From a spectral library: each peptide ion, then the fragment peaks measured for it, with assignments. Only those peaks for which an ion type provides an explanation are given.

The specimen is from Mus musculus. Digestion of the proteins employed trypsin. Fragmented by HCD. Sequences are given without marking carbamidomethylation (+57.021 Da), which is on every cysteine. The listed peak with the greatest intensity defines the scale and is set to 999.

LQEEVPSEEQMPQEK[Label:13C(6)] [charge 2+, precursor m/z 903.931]
-----
225.123 = 279 [b2-NH3]
226.118 = 270 [int(PQ)]
241.082 = 278 [int(EE-H2O)]
242.150 = 732 [b2]
258.108 = 101 [int(QE)]
259.093 = 143 [int(EE)]
282.175 = 74 [y2]
314.134 = 71 [int(PSE)]
355.161 = 138 [int(PQE)]
358.159 = 98 [int(EEV)]
369.140 = 227 [int(QEE-H2O)]
371.192 = 304 [b3]
387.151 = 229 [int(QEE)]
443.177 = 109 [int(PSEE)]
483.208 = 72 [b4-NH3]
500.234 = 232 [b4]
507.287 = 999 [y4]
571.235 = 261 [int(PSEEQ)]
638.327 = 297 [y5]
702.276 = 303 [int(PSEEQM)]
1208.555 = 819 [y10]
-----
How sure: 0.99